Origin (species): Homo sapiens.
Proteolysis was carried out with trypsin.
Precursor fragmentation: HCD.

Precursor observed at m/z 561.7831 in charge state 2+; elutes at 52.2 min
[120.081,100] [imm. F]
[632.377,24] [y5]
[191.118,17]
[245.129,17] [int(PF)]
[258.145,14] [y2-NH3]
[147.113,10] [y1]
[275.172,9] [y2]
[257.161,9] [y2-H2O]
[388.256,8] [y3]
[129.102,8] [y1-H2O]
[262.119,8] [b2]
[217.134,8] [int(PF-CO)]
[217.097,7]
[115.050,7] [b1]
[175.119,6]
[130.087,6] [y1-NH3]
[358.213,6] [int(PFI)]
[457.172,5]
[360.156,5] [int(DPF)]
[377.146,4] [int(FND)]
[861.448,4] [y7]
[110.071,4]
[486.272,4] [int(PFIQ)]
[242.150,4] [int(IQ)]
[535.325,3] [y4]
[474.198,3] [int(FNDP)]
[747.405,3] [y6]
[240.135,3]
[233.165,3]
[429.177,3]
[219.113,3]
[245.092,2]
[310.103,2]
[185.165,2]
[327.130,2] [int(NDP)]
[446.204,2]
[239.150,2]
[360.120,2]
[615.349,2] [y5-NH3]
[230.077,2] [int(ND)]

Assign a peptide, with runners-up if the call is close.
(+43.01)-AFNDPFIQK, probability 99%

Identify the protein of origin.
Heat shock protein 105 kDa (HSPH1, Q92598), residues 74 to 82.

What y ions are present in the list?
y1, y2, y3, y4, y5, y6 and y7.

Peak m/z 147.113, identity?
m/z 147.113 is identified as y1, representing the last residue (K), charge 1+.